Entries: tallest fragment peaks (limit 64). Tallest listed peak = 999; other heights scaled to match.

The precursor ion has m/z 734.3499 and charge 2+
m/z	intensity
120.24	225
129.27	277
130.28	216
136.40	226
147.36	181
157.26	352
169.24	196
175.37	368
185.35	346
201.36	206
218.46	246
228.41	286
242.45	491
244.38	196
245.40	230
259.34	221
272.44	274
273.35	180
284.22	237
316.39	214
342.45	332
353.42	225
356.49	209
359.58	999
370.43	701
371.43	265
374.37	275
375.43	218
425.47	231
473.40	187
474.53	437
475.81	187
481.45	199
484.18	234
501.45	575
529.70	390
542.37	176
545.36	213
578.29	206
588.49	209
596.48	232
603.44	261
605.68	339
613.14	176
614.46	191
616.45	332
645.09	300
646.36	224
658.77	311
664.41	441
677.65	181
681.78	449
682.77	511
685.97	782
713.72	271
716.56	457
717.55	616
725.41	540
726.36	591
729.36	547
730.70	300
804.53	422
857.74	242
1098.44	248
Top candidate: PSGQMYSTAADLAR
Certainty: confident, 99%
Elemental formula: C61H98N18O22S; Backbone bonds with an ion: 11 of 13; From protein: Lactamase, beta-like 1 (Lactbl1, S4R213); Position in protein: 328-341; Neutral mass: 1466.685 Da; Order not shown by the fragments: D11-A13
Annotated peaks: imm. Y (136.40); a2 or y1-H2O (157.26); y1 (175.37); b2 (185.35); y2-H2O (228.41); b3 (242.45); a4 or y3-NH3 (342.45); b4-NH3 (353.42); y3 or y7^2+ (359.58); b4 (370.43); a5 (473.40); y4 (474.53); b5 (501.45); y5 (545.36); y6 (616.45); b6-H2O (646.36); b6 (664.41); y13^2+ (685.97); y7 (717.55); parent-H2O^2+ (725.41); y8 (804.53)

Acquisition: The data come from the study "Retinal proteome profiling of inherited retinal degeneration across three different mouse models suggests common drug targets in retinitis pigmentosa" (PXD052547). Sample organism: Mus musculus. Recorded for this sample: material: retina; genotype: RhoP23H/WT heterozygous; health: retinitis pigmentosa model (autosomal dominant). The digesting enzyme was trypsin. Peptides were fragmented with HCD and the spectra were recorded on Orbitrap Fusion Lumos. Fragment tolerance: 0.5 m/z.